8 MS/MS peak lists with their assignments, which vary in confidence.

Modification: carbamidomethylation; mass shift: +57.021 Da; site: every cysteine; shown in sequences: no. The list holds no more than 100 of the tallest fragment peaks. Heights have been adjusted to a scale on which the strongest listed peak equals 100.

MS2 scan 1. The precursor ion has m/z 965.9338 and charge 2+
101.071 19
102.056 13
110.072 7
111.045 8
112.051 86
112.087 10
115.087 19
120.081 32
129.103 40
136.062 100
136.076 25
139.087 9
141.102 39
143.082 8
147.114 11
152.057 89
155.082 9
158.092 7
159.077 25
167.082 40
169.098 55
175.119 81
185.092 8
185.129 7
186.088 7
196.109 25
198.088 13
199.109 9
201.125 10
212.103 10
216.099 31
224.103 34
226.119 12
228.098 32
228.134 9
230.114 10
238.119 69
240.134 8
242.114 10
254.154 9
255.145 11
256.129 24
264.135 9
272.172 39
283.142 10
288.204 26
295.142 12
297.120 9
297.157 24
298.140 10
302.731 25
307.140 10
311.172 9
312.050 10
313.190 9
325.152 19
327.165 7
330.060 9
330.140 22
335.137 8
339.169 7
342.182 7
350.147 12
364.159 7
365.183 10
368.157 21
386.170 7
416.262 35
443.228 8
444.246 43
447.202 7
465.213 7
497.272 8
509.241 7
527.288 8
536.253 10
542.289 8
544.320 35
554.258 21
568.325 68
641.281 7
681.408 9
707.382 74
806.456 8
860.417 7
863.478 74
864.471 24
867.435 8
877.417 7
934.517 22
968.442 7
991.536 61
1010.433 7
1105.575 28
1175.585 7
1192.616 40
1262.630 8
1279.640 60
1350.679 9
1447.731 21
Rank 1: AST(+79.97)GSPASSNGAGVYQQLR
How sure: toss-up
Could also be: ASTGS(+79.97)PASSNGAGVYQQLR (long shot); AS(+79.97)TGSPASSNGAGVYQQLR (long shot)
What each peak is, taking the likeliest candidate: 175.119 (y1 +R) | 288.204 (y2 +L) | 416.262 (y3 +Q) | 544.320 (y4 +Q) | 707.382 (y5 +Y) | 806.456 (y6 +V) | 863.478 (y7 +G) | 934.517 (y8 +A) | 991.536 (y9 +G) | 1105.575 (y10 +N) | 1192.616 (y11 +S) | 1279.640 (y12 +S) | 1350.679 (y13 +A) | 1447.731 (y14 +P) | 159.077 (b2 +AS) | 158.092 (y1-17) | 527.288 (y4-17) | 1175.585 (y11-17) | 1262.630 (y12-17) | 242.114 (b3-98) | 386.170 (b5-98) | 554.258 (b7-98) | 186.088 (int(GAG)) | 228.134 (int(AGV)) | 238.119 (int(SPA-18)) | 256.129 (int(SPA)) | 330.140 (int(SNGA)) | 101.071 (imm. Q) | 112.087 (imm. R-17) | 136.076 (imm. Y)

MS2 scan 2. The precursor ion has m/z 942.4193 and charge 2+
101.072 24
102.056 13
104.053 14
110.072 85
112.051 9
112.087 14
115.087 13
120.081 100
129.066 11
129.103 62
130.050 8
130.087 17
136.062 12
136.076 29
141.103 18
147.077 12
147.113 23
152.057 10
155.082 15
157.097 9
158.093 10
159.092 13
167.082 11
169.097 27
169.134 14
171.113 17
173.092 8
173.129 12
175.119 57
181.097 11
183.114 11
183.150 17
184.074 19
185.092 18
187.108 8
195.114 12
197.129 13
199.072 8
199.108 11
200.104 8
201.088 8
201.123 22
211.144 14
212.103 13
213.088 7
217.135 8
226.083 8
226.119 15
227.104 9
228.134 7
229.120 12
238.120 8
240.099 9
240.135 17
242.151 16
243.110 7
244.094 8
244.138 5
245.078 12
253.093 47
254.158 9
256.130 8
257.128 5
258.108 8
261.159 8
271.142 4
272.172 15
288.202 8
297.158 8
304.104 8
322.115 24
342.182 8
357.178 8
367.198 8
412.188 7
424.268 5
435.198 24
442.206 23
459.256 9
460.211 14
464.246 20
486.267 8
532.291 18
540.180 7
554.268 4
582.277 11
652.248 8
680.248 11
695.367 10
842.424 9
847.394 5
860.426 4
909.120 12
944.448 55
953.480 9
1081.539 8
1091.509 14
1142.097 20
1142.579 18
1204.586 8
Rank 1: HDS(+79.97)LFLFPGPNDTSTR
How sure: near certain
Modifications: phosphorylation on S3
What each peak is: 175.119 (y1 +R) | 464.246 (y4 +TST) | 847.394 (y8) | 944.448 (y9 +P) | 1091.509 (y10 +F) | 1204.586 (y11 +L) | 253.093 (b2 +HD) | 680.248 (b5 +S(+79.97)LF) | 158.093 (y1-17) | 322.115 (b3-98) | 435.198 (b4-98) | 582.277 (b5-98) | 842.424 (b7-98) | 652.248 (a5) | 110.072 (imm. H) | 112.087 (imm. R-17) | 120.081 (imm. F)

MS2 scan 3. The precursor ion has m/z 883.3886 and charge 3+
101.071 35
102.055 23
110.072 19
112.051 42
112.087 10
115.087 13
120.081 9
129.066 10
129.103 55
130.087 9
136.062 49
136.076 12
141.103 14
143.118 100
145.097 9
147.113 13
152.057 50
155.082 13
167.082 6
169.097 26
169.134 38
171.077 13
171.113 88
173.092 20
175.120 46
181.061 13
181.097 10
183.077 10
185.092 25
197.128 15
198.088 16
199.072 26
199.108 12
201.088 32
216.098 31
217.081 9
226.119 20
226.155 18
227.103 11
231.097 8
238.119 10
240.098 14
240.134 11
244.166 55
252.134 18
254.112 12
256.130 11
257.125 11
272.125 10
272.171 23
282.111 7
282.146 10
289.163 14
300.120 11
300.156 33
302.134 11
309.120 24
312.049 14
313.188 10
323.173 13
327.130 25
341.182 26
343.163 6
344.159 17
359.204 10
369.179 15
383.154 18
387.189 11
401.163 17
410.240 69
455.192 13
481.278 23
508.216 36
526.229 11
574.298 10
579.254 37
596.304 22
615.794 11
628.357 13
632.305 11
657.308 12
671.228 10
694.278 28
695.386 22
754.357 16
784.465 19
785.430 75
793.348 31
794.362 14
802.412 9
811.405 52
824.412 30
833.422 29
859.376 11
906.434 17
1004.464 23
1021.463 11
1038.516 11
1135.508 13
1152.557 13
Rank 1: QSQQAPGSGAMPPT(+79.97)PIGSEDGDRER
How sure: very likely
Modifications: phosphorylation on T14
What each peak is: 175.120 (y1 +R) | 615.794 (y11^2) | 216.098 (b2 +QS) | 344.159 (b3 +Q) | 657.308 (y12-98^2) | 754.357 (y14-98^2) | 1004.464 (y20-98^2) | 198.088 (b2-18) | 199.072 (b2-17) | 327.130 (b3-17) | 455.192 (b4-17) | 526.229 (b5-17) | 101.071 (a1) | 102.055 (imm. E) | 112.087 (imm. R-17)

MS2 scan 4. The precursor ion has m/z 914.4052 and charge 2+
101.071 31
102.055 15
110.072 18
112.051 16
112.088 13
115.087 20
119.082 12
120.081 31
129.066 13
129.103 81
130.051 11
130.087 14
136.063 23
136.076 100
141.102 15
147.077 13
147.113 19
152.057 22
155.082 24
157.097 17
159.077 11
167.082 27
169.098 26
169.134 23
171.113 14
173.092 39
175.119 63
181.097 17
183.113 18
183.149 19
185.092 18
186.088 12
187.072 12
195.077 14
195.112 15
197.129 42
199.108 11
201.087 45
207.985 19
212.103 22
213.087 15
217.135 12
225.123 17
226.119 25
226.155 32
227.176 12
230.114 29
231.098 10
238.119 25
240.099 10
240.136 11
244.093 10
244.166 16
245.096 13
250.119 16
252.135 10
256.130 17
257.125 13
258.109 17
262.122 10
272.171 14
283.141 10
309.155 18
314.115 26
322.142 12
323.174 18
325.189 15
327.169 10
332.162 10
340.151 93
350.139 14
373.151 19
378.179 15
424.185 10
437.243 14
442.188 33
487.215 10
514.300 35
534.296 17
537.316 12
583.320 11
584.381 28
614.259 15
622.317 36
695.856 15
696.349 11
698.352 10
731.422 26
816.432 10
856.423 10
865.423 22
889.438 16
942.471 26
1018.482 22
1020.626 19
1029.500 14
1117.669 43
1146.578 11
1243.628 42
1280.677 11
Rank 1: (+42.01)-S(+79.97)IDFPKEEENTIQR
How sure: very likely
Modifications: acetylation on the N-terminus and phosphorylation on S1
What each peak is: 175.119 (y1 +R) | 889.438 (y7) | 1018.482 (y8 +E) | 1146.578 (y9 +K) | 1243.628 (y10 +P) | 622.317 (y10^2) | 695.856 (y11^2 +F) | 225.123 (b2-98) | 340.151 (b3-98) | 487.215 (b4-98) | 865.423 (precursor-98^2) | 101.071 (imm. Q) | 102.055 (imm. E) | 112.088 (imm. R-17) | 120.081 (imm. F)

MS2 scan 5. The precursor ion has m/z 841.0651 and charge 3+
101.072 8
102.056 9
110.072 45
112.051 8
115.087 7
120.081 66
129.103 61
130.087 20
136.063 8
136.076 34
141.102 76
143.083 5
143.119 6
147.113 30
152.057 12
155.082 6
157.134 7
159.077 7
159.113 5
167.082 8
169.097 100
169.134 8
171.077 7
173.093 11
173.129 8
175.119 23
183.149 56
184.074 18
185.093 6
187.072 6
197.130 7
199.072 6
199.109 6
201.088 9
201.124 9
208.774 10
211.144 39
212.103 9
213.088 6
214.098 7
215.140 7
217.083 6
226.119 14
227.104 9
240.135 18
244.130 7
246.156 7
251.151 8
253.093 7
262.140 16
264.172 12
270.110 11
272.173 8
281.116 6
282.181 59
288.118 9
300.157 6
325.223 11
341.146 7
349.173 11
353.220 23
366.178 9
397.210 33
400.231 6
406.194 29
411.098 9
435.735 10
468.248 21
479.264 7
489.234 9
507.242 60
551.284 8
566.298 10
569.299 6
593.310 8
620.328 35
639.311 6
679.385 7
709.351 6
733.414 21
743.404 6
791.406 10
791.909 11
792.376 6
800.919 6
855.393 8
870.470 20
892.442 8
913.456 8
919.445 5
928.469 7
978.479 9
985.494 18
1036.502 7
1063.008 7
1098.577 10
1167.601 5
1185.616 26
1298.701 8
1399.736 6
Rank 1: APLADTASNGGS(+79.97)TLSLDHLITGSDK
How sure: toss-up
Could also be: APLADTAS(+79.97)NGGSTLSLDHLITGSDK (toss-up); APLADTASNGGST(+79.97)LSLDHLITGSDK (long shot)
What each peak is, taking the likeliest candidate: 147.113 (y1 +K) | 262.140 (y2 +D) | 349.173 (y3 +S) | 406.194 (y4 +G) | 507.242 (y5 +T) | 620.328 (y6 +I) | 733.414 (y7 +L) | 870.470 (y8 +H) | 435.735 (y8^2) | 985.494 (y9 +D) | 1098.577 (y10 +L) | 1185.616 (y11 +S) | 593.310 (y11^2) | 1298.701 (y12 +L) | 1399.736 (y13 +T) | 169.097 (b2 +AP) | 282.181 (b3 +L) | 353.220 (b4 +A) | 468.248 (b5 +D) | 569.299 (b6 +T) | 129.103 (y1-18) | 130.087 (y1-17) | 244.130 (y2-18) | 489.234 (y5-18) | 1167.601 (y11-18) | 791.909 (y16-98^2) | 892.442 (y18-98^2) | 978.479 (y20-98^2) | 264.172 (b3-18) | 551.284 (b6-18) | 709.351 (b8-18) | 141.102 (a2) | 325.223 (a4) | 155.082 (int(TA-18)) | 159.077 (int(AS)) | 173.093 (int(TA)) | 173.129 (int(LS-28)) | 183.149 (int(PL-28)) | 187.072 (int(AD)) | 197.130 (int(TL-18)) | 199.072 (int(DT-18)) | 201.124 (int(LS)) | 211.144 (int(PL)) | 215.140 (int(TL)) | 217.083 (int(DT)) | 251.151 (int(HL)) | 253.093 (int(DH)) | 270.110 (int(ADT-18)) | 288.118 (int(ADT)) | 300.157 (int(LAD)) | 366.178 (int(LDH)) | 397.210 (int(PLAD)) | 479.264 (int(LDHL)) | 110.072 (imm. H)

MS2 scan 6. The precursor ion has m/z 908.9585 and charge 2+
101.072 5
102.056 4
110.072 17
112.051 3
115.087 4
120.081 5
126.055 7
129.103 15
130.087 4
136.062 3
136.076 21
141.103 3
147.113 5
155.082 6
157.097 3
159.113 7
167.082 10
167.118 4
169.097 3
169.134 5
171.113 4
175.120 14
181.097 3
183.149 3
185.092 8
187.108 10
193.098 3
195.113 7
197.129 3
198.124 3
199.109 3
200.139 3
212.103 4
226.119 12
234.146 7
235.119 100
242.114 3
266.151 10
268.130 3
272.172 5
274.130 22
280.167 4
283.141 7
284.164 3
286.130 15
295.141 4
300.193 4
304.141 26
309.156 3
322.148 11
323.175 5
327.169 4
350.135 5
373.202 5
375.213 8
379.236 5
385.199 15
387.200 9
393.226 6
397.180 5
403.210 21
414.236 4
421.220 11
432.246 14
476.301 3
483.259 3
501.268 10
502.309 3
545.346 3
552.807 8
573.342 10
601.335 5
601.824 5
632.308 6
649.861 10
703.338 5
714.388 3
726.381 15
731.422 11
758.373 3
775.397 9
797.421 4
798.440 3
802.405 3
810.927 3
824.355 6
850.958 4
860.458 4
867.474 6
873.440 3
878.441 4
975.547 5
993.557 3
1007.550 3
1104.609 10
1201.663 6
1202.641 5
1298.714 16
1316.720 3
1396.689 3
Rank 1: HPSVPPPPLAPQS(+79.97)PTSK
How sure: very likely
Modifications: phosphorylation on S13
What each peak is: 147.113 (y1 +K) | 234.146 (y2 +S) | 432.246 (y4 +PT) | 824.355 (y7 +PQS(+79.97)) | 1396.689 (y13) | 235.119 (b2 +HP) | 322.148 (b3 +S) | 421.220 (b4 +V) | 993.557 (b10) | 129.103 (y1-18) | 130.087 (y1-17) | 414.236 (y4-18) | 501.268 (y5-98) | 726.381 (y7-98) | 797.421 (y8-98) | 1007.550 (y10-98) | 1104.609 (y11-98) | 552.807 (y11-98^2) | 1201.663 (y12-98) | 601.335 (y12-98^2) | 1298.714 (y13-98) | 649.861 (y13-98^2) | 304.141 (b3-18) | 403.210 (b4-18) | 975.547 (b10-18) | 393.226 (a4) | 141.103 (int(AP-28)) | 157.097 (int(PS-28)) | 159.113 (int(SV-28)) | 167.082 (int(PS-18)) | 167.118 (int(PP-28)) | 169.097 (int(AP)) | 169.134 (int(VP-28)) | 171.113 (int(PT-28)) | 181.097 (int(PT-18)) | 185.092 (int(PS)) | 187.108 (int(SV)) | 195.113 (int(PP)) | 197.129 (int(VP)) | 198.124 (int(PQ-28)) | 199.109 (int(PT)) | 226.119 (int(PQ)) | 379.236 (int(PPLA)) | 573.342 (int(PPPPLA)) | 101.072 (imm. Q) | 110.072 (imm. H)

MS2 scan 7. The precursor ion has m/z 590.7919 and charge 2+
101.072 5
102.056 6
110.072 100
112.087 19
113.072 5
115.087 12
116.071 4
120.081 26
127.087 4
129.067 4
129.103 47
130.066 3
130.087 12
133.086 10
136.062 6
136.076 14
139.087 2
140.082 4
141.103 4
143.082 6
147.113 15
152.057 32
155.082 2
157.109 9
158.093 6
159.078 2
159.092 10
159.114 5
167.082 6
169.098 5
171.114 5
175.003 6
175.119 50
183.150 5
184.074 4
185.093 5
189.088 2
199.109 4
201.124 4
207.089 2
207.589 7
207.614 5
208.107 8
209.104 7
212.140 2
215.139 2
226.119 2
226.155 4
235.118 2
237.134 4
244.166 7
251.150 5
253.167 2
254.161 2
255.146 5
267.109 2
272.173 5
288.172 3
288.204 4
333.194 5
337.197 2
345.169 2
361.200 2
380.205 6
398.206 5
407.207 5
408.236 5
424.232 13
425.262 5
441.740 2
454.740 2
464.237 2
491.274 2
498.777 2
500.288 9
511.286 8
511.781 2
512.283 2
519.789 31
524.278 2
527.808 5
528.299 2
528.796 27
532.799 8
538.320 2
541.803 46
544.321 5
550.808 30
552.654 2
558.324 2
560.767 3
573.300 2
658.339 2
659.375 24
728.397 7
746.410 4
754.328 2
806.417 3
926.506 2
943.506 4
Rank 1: T(+79.97)PRSPHHLR
How sure: toss-up
Could also be: TPRS(+79.97)PHHLR (toss-up)
What each peak is, taking the likeliest candidate: 175.119 (y1 +R) | 288.204 (y2 +L) | 425.262 (y3 +H) | 659.375 (y5 +PH) | 746.410 (y6 +S) | 500.288 (y8^2 +PR) | 157.109 (y1-18) | 158.093 (y1-17) | 408.236 (y3-17) | 728.397 (y6-18) | 491.274 (y8-18^2) | 337.197 (b3-98) | 424.232 (b4-98) | 658.339 (b6-98) | 398.206 (b7-98^2) | 454.740 (b8-98^2) | 541.803 (precursor-98^2) | 110.072 (imm. H) | 112.087 (imm. R-17)

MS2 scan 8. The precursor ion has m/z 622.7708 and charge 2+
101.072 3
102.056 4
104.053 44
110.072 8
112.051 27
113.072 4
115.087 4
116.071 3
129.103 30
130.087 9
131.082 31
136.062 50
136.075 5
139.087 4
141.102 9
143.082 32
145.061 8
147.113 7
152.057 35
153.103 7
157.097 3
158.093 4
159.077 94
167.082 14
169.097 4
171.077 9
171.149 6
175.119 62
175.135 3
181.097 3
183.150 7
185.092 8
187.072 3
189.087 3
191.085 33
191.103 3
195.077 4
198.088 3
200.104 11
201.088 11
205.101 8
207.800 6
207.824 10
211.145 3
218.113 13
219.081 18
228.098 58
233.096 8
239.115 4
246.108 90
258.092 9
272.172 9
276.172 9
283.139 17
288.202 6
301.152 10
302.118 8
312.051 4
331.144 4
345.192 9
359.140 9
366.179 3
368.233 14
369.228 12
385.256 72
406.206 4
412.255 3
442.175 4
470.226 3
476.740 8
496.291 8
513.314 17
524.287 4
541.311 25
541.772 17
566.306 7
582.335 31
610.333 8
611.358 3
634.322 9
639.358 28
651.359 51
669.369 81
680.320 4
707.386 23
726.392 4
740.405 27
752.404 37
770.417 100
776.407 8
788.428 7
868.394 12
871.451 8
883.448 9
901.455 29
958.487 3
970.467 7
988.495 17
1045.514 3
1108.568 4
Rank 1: TGSMTSS(+79.97)QPLR
How sure: near certain
Modifications: phosphorylation on S7
What each peak is: 175.119 (y1 +R) | 288.202 (y2 +L) | 385.256 (y3 +P) | 513.314 (y4 +Q) | 680.320 (y5 +S(+79.97)) | 868.394 (y7 +TS) | 159.077 (b2 +TG) | 246.108 (b3 +S) | 158.093 (y1-17) | 368.233 (y3-17) | 496.291 (y4-17) | 582.335 (y5-98) | 669.369 (y6-98) | 770.417 (y7-98) | 901.455 (y8-98) | 988.495 (y9-98) | 1045.514 (y10-98) | 228.098 (b3-18) | 359.140 (b4-18) | 131.082 (a2) | 218.113 (a3) | 145.061 (int(GS)) | 171.077 (int(TS-18)) | 183.150 (int(PL-28)) | 189.087 (int(TS)) | 191.085 (int(SM-28)) | 205.101 (int(MT-28)) | 211.145 (int(PL)) | 219.081 (int(SM)) | 233.096 (int(MT)) | 101.072 (imm. Q) | 104.053 (imm. M)

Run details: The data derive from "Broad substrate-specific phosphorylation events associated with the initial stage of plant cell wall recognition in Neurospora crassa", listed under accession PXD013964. The origin of the sample is Neurospora crassa. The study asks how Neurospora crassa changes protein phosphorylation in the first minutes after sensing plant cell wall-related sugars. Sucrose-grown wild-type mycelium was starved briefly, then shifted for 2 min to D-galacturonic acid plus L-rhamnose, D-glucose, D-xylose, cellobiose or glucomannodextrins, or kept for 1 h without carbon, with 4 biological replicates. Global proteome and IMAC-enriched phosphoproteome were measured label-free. The protease here was trypsin. MS/MS acquired on Q Exactive.